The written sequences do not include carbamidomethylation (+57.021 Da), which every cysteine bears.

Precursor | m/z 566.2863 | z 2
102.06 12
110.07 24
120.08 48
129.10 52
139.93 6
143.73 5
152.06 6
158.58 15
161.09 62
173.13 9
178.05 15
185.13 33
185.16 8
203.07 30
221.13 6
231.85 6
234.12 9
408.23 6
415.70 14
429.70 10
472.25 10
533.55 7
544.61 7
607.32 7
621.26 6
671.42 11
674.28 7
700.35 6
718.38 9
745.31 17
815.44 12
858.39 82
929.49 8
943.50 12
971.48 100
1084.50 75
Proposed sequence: SDEEGRALLAA
Assignment confidence: 0.99
Next best: none
Molecular formula: C46H78N14O19 | Intensity explained: 48% | Bond coverage: 6 of 10 | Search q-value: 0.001 | Organism: Escherichia coli | Neutral mass: 1130.558 Da | Peptide ends: one end was not made by the enzyme | Order taken from the database: S1-D2, G5-R6
Labelled peaks: imm(E) at 102.06, y2 at 161.09, internal-AL at 185.13, b2 at 203.07, b8++ at 429.70, y7 at 671.42, b6 at 674.28, b7 at 745.31, b8 at 858.39, b9 at 971.48

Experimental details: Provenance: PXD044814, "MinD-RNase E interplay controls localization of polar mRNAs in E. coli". This one is from Escherichia coli. The sample: strain: chi1488 (minicell-producing); material: minicells (cell poles); extract: anti-GFP pull-down of MS2-GFP-bound RNA, on-bead tryptic digest. The protein sample was treated with trypsin for digestion. Analysis was carried out on Q Exactive Plus. Fragments with a clear isotope pattern were recalculated as singly charged ions.